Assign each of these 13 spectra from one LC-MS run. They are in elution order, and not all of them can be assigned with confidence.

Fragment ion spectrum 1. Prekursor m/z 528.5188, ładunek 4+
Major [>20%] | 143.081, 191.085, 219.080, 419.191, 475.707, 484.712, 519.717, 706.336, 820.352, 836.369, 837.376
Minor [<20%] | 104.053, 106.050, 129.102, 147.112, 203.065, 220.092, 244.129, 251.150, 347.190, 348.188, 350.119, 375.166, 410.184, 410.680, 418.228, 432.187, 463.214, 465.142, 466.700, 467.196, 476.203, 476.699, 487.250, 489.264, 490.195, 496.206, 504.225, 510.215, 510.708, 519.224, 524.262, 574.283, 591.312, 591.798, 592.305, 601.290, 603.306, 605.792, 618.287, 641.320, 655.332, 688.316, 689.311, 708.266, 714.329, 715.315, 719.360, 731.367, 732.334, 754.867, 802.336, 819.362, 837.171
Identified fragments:
- 147.112: y1
- 347.190: y3
- 418.228: y4
- 489.264: y5
- 603.306: y6
- 731.367: y8
- 251.150: b2
- 524.262: b9 2+
- 605.792: b10 2+
- 655.332: b11 2+
- 719.360: b13 2+
- 754.867: b14 2+
- 129.102: y1-H2O
- 714.329: y8-NH3
Best hit: IHHDKHHAAYVAGANAAAEK, 90%
Modified residues: none | Theoretical neutral mass: 2110.0457 Da | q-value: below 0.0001 | Taxon: Akkermansia muciniphila
Another precursor seems to contribute: SMMDKDKNS, charge 2, m/z 528.23; its peaks: y1 106.050, b2 219.080, y2 220.092, y3 348.188, b3 350.119, y4 463.214, b4 465.142, y6 706.336, b6 708.266, y7 837.376

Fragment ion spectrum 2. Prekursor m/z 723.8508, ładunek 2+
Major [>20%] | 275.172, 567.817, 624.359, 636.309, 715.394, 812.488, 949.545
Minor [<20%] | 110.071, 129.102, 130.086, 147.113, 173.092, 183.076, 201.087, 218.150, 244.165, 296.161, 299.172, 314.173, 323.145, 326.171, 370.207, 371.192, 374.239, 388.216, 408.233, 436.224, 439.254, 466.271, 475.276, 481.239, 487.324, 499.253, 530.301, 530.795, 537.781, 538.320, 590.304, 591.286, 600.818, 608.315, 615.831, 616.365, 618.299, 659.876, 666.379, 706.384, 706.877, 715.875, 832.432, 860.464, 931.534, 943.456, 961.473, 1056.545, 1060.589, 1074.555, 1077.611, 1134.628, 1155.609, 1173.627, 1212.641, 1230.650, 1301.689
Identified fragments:
- 147.113: y1
- 244.165: y2
- 600.818: y11 2+
- 129.102: y1-H2O
- 130.086: y1-NH3
Best hit: MDSSSYGYKLAPK, 90%
Modified residues: none | Theoretical neutral mass: 1445.6861 Da | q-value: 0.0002 | Taxon: Akkermansia muciniphila

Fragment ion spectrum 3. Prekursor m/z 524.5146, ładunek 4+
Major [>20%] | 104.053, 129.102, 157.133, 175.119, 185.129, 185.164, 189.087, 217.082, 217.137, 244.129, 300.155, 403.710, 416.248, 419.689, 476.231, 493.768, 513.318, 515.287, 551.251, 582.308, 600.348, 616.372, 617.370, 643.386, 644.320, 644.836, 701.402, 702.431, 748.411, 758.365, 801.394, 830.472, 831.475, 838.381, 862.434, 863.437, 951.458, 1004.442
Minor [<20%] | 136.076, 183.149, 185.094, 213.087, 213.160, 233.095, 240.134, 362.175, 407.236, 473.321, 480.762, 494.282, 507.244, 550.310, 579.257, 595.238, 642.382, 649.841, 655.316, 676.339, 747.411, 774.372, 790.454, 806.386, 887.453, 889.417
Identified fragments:
- 175.119: y1
- 362.175: y6 2+
- 838.381: y7
- 419.689: y7 2+
- 951.458: y8
- 476.231: y8 2+
- 582.308: y10 2+
- 676.339: y12 2+
- 801.394: b8
- 774.372: y7-CH4SO
- 887.453: y8-CH4SO
- 550.310: y10-CH4SO 2+
- 217.137: a2
- 104.053: imm(M)
Best hit: MIKGEGQGMLVLDKDM[Oxidation]SAR, 90%
Modified residues: oxidation on M16 | Theoretical neutral mass: 2094.0272 Da | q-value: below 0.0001 | Taxon: Akkermansia muciniphila
Another precursor seems to contribute: ALDMTVPATK, charge 2, m/z 523.78; its peaks: b2 185.129, b3 300.155, y4 416.248, y7 747.411, y8 862.434

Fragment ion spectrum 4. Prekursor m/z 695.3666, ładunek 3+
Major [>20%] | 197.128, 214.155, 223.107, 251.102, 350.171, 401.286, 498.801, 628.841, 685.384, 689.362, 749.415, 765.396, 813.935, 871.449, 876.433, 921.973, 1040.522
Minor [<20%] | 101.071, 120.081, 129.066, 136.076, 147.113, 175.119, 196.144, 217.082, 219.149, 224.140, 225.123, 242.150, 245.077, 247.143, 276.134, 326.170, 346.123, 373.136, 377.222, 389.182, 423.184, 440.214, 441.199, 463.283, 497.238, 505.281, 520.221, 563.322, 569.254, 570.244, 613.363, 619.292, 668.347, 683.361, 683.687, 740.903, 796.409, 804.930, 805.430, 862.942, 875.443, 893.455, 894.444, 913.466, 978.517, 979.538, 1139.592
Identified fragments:
- 175.119: y1
- 401.286: y3
- 613.363: y5
- 463.283: y8 2+
- 498.801: y9 2+
- 563.322: y10 2+
- 628.841: y11 2+
- 685.384: y12 2+
- 749.415: y13 2+
- 813.935: y14 2+
- 871.449: y15 2+
- 921.973: y16 2+
- 978.517: y17 2+
- 242.150: b2
- 740.903: y13-NH3 2+
- 804.930: y14-H2O 2+
- 862.942: y15-NH3 2+
- 913.466: y16-NH3 2+
- 224.140: b2-H2O
- 225.123: b2-NH3
- 326.170: b3-NH3
- 440.214: b4-H2O
- 441.199: b4-NH3
- 569.254: b5-H2O
- 570.244: b5-NH3
- 101.071: a1
- 214.155: a2
- 689.362: precursor-H2O 3+
- 129.066: int(AG)
- 217.082: int(TD)
- 245.077: int(DE)
- 346.123: int(TDE)
- 373.136: int(DEQ)
- 805.430: y14-H2O 2+ iso1
Best hit: QLTDEQLMEAGVRPDLIR, 99%
Modified residues: none | Theoretical neutral mass: 2083.0732 Da | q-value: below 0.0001 | Taxon: Akkermansia muciniphila
Another precursor seems to contribute: SYVFQPYQMVK, charge 2, m/z 695.34; its peaks: y1 147.113, b2 251.102, b3 350.171, y3 377.222, b4 497.238, y4 505.281, y5 668.347, y6 765.396, y7 893.455, y8 1040.522, y9 1139.592

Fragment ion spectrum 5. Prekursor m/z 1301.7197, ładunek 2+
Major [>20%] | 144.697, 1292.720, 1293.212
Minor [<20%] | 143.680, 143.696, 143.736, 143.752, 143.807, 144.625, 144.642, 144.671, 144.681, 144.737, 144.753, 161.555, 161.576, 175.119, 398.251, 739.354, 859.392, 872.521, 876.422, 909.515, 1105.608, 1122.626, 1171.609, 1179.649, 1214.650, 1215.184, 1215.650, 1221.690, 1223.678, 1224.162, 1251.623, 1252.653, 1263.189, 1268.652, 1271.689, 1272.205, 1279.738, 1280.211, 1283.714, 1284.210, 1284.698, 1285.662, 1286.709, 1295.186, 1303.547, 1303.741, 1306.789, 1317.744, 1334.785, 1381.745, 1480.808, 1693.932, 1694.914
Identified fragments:
- 175.119: y1
- 739.354: y7
- 876.422: y8
- 1171.609: y11
- 1268.652: y12
- 1381.745: y13
- 1480.808: y14
- 1693.932: y16
- 398.251: b3
- 909.515: b8
- 1122.626: b10
- 1221.690: b11
- 1334.785: b12
- 1105.608: b21 2+
- 1214.650: b23 2+
- 859.392: y8-NH3
- 1251.623: y12-NH3
- 1317.744: b12-NH3
- 1306.789: a12
- 1292.720: precursor-H2O 2+
- 1293.212: precursor-NH3 2+
Best hit: QLRPLTAEVNVLPPVVHGSAMFAR, 90%
Modified residues: none | Theoretical neutral mass: 2601.4213 Da | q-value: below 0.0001 | Taxon: Akkermansia muciniphila

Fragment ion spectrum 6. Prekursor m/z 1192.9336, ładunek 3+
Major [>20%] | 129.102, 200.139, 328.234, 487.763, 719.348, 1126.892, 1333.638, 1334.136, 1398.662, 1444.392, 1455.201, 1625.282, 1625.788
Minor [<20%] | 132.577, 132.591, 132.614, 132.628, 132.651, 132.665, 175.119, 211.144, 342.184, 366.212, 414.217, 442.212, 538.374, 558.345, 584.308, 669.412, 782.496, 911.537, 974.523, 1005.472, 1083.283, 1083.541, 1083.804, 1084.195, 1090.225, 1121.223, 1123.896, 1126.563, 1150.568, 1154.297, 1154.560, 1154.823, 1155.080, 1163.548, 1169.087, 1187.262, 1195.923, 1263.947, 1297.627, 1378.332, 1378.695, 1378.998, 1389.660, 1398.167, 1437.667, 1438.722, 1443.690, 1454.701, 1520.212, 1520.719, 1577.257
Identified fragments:
- 175.119: y1
- 558.345: y4
- 974.523: y8
- 487.763: y8 2+
- 719.348: y12 2+
- 1005.472: y18 2+
- 1333.638: y24 2+
- 1454.701: y26 2+
- 1520.212: y27 2+
- 1625.282: y29 2+
- 1126.563: y30 3+
- 200.139: b2
- 328.234: b3
- 538.374: b5
- 669.412: b6
- 782.496: b7
- 911.537: b8
- 1187.262: precursor-NH3 3+
- 342.184: int(PIM)
- 584.308: int(PIMLE)
- 1334.136: y24 2+ iso1
- 1520.719: y27 2+ iso1
Best hit: KAKPIMLEPIMSVEASTPTDYQGDIMGDLNRR, 90%
Modified residues: none | Theoretical neutral mass: 3575.7786 Da | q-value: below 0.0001 | Taxon: Akkermansia muciniphila

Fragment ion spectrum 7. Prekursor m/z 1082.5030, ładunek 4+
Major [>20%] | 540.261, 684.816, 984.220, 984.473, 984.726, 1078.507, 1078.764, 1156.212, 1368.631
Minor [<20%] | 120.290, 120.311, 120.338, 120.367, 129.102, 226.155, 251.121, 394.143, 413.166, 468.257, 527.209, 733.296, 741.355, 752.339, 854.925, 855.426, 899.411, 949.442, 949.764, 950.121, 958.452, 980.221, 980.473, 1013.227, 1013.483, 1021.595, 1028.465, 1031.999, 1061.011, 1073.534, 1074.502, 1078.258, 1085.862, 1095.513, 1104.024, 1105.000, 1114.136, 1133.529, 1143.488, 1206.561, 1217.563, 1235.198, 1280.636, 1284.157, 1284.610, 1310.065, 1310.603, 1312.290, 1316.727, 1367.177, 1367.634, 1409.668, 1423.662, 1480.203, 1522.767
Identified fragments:
- 540.261: y4
- 752.339: y6
- 899.411: y7
- 1028.465: y8
- 1143.488: y9
- 1368.631: y11
- 684.816: y11 2+
- 741.355: y12 2+
- 854.925: y14 2+
- 1061.011: y18 2+
- 1206.561: y21 2+
- 1156.212: y31 3+
- 984.220: y35 4+
- 394.143: b3
- 733.296: b6
- 958.452: b8
- 1031.999: b18 2+
- 1104.024: b20 2+
- 1423.662: b26 2+
- 949.442: b26 3+
- 1480.203: b27 2+
- 1095.513: b20-NH3 2+
- 251.121: a2
- 1078.258: precursor-NH3 4+
- 413.166: int(PEAD)
- 468.257: int(PNQK)
- 527.209: int(PEADN)
- 855.426: y14 2+ iso1
- 984.473: y35 4+ iso1
- 984.726: y35 4+ iso2
- 1078.507: precursor-NH3 4+ iso1
- 1078.764: precursor-NH3 4+ iso2
Best hit: MFDPNQKPDTARAENSIFGSPEADNLLPKDEFPDYAMR, 90%
Modified residues: none | Theoretical neutral mass: 4325.9998 Da | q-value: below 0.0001 | Taxon: Akkermansia muciniphila

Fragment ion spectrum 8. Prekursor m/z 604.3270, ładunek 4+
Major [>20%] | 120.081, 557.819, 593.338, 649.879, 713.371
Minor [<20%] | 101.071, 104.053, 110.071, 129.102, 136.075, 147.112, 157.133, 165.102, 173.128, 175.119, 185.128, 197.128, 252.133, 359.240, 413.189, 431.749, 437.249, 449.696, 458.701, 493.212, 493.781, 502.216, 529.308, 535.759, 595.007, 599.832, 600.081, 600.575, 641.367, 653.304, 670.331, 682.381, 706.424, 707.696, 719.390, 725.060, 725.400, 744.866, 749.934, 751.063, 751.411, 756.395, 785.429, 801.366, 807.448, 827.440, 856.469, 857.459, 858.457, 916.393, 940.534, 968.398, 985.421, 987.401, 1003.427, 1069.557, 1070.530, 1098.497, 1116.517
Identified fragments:
- 175.119: y1
- 359.240: y3
- 437.249: y8 2+
- 529.308: y10 2+
- 557.819: y11 2+
- 593.338: y12 2+
- 649.879: y13 2+
- 706.424: y14 2+
- 749.934: y15 2+
- 807.448: y16 2+
- 413.189: b3
- 670.331: b6
- 801.366: b7
- 916.393: b8
- 458.701: b8 2+
- 1003.427: b9
- 502.216: b9 2+
- 1116.517: b10
- 785.429: y7-NH3
- 856.469: y8-NH3
- 641.367: y13-NH3 2+
- 653.304: b6-NH3
- 449.696: b8-H2O 2+
- 985.421: b9-H2O
- 493.212: b9-H2O 2+
- 1098.497: b10-H2O
- 101.071: a1
- 157.133: int(LA-CO)
- 185.128: int(LA)
- 104.053: imm(M)
- 110.071: imm(H)
- 120.081: imm(F)
Best hit: QFHVTGMDSLLAGAIATRADAIR, 90%
Modified residues: none | Theoretical neutral mass: 2413.2536 Da | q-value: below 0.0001 | Taxon: Akkermansia muciniphila

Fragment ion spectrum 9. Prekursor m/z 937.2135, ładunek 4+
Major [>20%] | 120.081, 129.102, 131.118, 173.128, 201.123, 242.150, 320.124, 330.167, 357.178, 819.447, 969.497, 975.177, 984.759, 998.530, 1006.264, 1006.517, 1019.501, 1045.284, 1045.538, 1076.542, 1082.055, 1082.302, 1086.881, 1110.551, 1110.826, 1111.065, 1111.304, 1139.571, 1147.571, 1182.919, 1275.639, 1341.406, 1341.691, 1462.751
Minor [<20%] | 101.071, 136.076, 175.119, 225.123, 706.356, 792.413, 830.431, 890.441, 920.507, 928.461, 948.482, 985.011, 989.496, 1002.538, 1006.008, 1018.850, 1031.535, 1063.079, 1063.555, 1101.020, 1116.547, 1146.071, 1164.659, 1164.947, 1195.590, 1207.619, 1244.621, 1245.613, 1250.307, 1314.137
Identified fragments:
- 175.119: y1
- 706.356: y6
- 819.447: y7
- 948.482: y8
- 1076.542: y9
- 1147.571: y10
- 1275.639: y11
- 1146.071: y21 2+
- 1195.590: y22 2+
- 830.431: y23 3+
- 975.177: y27 3+
- 1018.850: y28 3+
- 1086.881: y30 3+
- 1110.551: y31 3+
- 1139.571: y32 3+
- 201.123: b2
- 330.167: b3
- 173.128: a2
- 101.071: imm(Q)
- 120.081: imm(F)
Best hit: SLESAGFMPSLHVVNAGEASKNMLQAQELCSELVR, 90%
Modified residues: none | Theoretical neutral mass: 3744.8274 Da | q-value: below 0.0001 | Taxon: Akkermansia muciniphila

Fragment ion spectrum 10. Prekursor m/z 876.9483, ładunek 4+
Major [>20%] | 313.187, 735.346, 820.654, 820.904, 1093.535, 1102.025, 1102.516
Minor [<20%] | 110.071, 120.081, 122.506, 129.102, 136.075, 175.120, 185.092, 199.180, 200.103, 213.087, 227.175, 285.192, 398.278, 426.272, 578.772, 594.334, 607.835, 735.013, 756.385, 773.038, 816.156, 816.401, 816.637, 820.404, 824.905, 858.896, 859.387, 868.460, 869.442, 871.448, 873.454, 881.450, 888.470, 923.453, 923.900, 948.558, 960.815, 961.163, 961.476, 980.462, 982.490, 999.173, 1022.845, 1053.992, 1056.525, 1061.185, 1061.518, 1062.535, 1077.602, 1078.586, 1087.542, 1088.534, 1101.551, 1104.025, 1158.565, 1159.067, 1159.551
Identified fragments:
- 175.120: y1
- 594.334: y5
- 948.558: y9
- 1077.602: y10
- 607.835: y11 2+
- 982.490: y18 2+
- 868.460: y24 3+
- 960.815: y26 3+
- 999.173: y27 3+
- 1022.845: y28 3+
- 1061.185: y29 3+
- 1093.535: y30 3+
- 820.404: y30 4+
- 227.175: b2
- 1087.542: y20-H2O 2+
- 980.462: b18-H2O 2+
- 199.180: a2
- 110.071: imm(H)
- 120.081: imm(F)
- 136.075: imm(Y)
- 820.654: y30 4+ iso1
- 820.904: y30 4+ iso2
- 1061.518: y29 3+ iso1
Best hit: LLPDADNYAIRADIADCFLAEHEAALVYKGAR, 90%
Modified residues: none | Theoretical neutral mass: 3503.7507 Da | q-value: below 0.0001 | Taxon: Akkermansia muciniphila

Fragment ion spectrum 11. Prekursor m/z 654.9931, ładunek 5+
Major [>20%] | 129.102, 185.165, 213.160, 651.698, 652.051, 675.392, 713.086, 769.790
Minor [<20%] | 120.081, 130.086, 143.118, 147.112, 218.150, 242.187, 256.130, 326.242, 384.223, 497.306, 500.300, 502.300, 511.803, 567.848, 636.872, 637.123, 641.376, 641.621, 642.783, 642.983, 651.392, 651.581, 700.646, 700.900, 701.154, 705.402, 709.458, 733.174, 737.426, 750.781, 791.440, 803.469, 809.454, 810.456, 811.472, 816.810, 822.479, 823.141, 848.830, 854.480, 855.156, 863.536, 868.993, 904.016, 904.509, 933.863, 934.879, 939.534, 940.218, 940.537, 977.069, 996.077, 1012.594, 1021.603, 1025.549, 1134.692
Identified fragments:
- 147.112: y1
- 218.150: y2
- 500.300: y10 2+
- 977.069: y19 2+
- 1012.594: y20 2+
- 675.392: y20 3+
- 713.086: y21 3+
- 750.781: y22 3+
- 769.790: y23 3+
- 803.469: y24 3+
- 822.479: y25 3+
- 213.160: b2
- 326.242: b3
- 709.458: b7
- 863.536: b9
- 1021.603: b11
- 1134.692: b12
- 567.848: b12 2+
- 129.102: y1-H2O
- 130.086: y1-NH3
- 502.300: b11-H2O 2+
- 185.165: a2
- 651.392: precursor-H2O 5+
- 651.581: precursor-NH3 5+
- 242.187: int(LK)
- 256.130: int(PAS)
- 384.223: int(KPAS)
Best hit: VLLKPASPGTGLIAGNTIRAVLEAAGVRDIVAK, 90%
Modified residues: none | Theoretical neutral mass: 3269.9187 Da | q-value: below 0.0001 | Taxon: Akkermansia muciniphila

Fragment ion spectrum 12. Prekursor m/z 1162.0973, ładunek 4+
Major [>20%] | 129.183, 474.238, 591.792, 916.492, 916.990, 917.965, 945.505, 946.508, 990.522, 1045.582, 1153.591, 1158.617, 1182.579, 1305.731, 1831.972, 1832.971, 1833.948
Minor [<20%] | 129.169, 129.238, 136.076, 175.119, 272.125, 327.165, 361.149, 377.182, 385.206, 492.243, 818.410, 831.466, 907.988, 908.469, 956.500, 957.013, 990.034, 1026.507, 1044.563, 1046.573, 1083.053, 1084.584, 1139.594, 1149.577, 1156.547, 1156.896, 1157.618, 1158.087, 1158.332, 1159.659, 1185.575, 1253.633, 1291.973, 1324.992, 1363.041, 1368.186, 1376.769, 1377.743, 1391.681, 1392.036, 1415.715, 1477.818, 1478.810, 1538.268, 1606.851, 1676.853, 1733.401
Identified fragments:
- 175.119: y1
- 1182.579: y10
- 591.792: y10 2+
- 1368.186: b24 2+
- 1415.715: y24-NH3 2+
- 272.125: b3-H2O
- 385.206: b4-H2O
- 136.076: imm(Y)
Best hit: STTLASIVDFINQDRHDHIITLEDPIEYLIPSKNCHVNQR, 60%

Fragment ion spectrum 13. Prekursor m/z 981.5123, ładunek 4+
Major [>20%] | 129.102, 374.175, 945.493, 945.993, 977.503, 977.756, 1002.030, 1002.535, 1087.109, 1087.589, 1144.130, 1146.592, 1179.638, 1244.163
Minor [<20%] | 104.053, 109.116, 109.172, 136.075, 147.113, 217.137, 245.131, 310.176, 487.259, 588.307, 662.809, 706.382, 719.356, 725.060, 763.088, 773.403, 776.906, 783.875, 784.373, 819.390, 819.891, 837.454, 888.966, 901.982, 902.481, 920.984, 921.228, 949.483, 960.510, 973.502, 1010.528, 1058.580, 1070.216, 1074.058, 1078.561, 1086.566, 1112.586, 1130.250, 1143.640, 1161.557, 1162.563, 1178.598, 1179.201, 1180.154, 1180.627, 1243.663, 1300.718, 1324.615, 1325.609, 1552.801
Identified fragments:
- 147.113: y1
- 773.403: y14 2+
- 837.454: y15 2+
- 901.982: y16 2+
- 945.493: y17 2+
- 1002.030: y18 2+
- 1058.580: y19 2+
- 725.060: y20 3+
- 1143.640: y21 2+
- 1243.663: y23 2+
- 1112.586: y30 3+
- 245.131: b2
- 374.175: b3
- 487.259: b4
- 588.307: b5
- 1161.557: b10
- 1324.615: b11
- 662.809: b11 2+
- 719.356: b12 2+
- 783.875: b13 2+
- 819.390: b14 2+
- 1552.801: b28 2+
- 129.102: y1-H2O
- 1078.561: y20-NH3 2+
- 1180.627: b21-H2O 2+
- 217.137: a2
- 104.053: imm(M)
- 136.075: imm(Y)
- 784.373: b13 2+ iso1
- 819.891: b14 2+ iso1
- 902.481: y16 2+ iso1
- 945.993: y17 2+ iso1
- 1002.535: y18 2+ iso1
- 1162.563: b10 iso1
- 1244.163: y23 2+ iso1
- 1325.609: b11 iso1
Best hit: MLELTKSNEDYLEAIGLLSEKNGTAQVRDIAEMLK, 99%
Modified residues: none | Theoretical neutral mass: 3922.0068 Da | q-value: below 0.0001 | Taxon: Akkermansia muciniphila

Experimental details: Organism(s): Akkermansia muciniphila ATCC BAA-835. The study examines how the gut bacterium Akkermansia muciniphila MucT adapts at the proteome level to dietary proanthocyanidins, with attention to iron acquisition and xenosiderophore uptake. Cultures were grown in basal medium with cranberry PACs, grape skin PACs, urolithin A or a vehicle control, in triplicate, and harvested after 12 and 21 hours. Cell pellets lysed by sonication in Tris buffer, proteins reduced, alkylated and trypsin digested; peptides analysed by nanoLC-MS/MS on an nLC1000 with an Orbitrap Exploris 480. Conditions of this sample: strain: MucT (ATCC BAA-835); material: cells; medium: basal medium; treatment: vehicle control; time: 21 h. The enzyme used for digestion was trypsin. The instrument in this experiment was Orbitrap Exploris 480; ions were fragmented by HCD.